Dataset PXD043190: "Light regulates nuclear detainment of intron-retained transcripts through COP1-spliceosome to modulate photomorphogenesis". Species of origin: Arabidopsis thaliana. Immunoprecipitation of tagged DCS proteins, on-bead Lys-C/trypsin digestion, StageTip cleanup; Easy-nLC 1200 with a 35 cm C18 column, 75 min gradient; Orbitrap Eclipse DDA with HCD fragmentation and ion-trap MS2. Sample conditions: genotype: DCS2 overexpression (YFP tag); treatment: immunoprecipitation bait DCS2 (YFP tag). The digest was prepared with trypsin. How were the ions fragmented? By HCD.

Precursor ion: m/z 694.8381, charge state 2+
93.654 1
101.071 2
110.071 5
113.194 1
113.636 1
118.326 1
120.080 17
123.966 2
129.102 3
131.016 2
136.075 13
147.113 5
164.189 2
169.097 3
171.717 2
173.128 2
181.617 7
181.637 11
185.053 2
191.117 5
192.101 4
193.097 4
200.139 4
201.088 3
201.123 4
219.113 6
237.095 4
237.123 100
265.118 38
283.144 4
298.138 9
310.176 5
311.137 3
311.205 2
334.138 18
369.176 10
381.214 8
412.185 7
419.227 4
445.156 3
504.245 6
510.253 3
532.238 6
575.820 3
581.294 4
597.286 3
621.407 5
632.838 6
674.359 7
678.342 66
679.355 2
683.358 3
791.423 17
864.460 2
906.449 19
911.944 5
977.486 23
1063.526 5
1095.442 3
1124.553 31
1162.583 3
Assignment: TYFADIPAEAYK
Conf.: confident, 99%
Modified residues: none
Mass error: -3.1 ppm
Matched intensity: 77%
Backbone bonds with an ion: 10 of 11
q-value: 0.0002
Annotated peaks:
237.12: a2
678.34: y6
265.12: b2
1124.55: y10
977.49: y9
906.45: y8
334.14: int(FAD)
120.08: imm(F)
791.42: y7
136.08: imm(Y)
369.18: int(PAEA)
298.14: int(PAE)
381.21: y3
412.19: b3
219.11: int(FA)
532.24: int(PAEAY)
310.18: y2
147.11: y1
191.12: int(FA-CO)
581.29: y5
283.14: int(YF-CO)
129.10: y1-H2O
169.10: int(PA)
510.25: y4
311.14: int(YF)